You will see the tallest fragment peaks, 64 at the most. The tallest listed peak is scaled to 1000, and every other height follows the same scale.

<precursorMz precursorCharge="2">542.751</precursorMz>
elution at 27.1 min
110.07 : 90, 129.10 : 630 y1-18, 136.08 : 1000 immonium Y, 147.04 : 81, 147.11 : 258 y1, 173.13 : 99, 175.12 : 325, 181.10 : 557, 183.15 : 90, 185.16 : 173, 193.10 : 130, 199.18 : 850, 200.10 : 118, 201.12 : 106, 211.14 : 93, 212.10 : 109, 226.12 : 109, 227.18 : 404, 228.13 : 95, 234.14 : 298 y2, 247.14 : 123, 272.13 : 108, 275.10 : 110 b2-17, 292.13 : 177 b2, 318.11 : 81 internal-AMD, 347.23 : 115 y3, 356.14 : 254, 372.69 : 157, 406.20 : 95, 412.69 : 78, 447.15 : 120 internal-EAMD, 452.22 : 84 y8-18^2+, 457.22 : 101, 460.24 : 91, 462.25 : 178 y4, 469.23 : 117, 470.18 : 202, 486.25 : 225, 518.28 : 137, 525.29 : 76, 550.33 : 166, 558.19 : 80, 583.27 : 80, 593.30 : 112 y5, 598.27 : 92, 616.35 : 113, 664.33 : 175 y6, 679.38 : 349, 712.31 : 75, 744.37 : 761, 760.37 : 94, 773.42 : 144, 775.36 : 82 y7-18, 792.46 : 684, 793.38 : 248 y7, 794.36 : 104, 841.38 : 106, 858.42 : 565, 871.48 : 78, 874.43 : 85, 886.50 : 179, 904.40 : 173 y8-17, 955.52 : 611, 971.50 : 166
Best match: YQEAMDISK, probability 0.99
Elemental formula: C46H73N11O17S
Matched intensity: 28%
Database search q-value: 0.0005
Protein: 14-3-3 protein sigma (SFN, Q0VC36)
Residues the ladder does not order: Y1-Q2

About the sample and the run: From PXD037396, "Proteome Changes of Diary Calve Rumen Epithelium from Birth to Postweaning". The sample is from Bos taurus. Protease: trypsin. The instrument was Q Exactive HF, and the fragmentation method was HCD.